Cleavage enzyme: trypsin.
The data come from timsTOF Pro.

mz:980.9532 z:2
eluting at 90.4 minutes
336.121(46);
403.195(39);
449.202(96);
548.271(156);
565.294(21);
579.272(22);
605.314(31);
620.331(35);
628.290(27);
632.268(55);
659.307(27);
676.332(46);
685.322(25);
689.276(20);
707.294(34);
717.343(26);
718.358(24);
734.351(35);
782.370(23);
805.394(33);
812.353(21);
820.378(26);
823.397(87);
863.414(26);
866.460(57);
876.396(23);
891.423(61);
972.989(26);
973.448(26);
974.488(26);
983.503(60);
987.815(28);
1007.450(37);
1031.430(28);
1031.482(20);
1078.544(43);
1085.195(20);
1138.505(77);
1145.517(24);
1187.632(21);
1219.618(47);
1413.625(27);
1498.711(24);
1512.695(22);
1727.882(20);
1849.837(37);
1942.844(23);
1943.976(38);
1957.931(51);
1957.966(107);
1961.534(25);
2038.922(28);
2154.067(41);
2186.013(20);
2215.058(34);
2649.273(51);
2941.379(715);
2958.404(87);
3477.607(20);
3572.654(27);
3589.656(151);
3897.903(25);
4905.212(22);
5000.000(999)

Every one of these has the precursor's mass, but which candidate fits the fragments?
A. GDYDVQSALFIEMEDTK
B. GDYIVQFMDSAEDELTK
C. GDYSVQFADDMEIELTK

Option: B; peptide: GDYIVQFMDSAEDELTK. For the b and y ions, the match counts are 1 for A, 12 for B and 1 for C.

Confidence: 0.99
Assigned peaks: 336.121 b3, 449.202 b4, 548.271 b5, 605.314 y5, 659.307 b6-NH3, 676.332 b6, 717.343 y6-NH3, 734.351 y6, 805.394 y7, 823.397 b7, 1007.450 y9, 1138.505 y10, 1413.625 y12, 1512.695 y13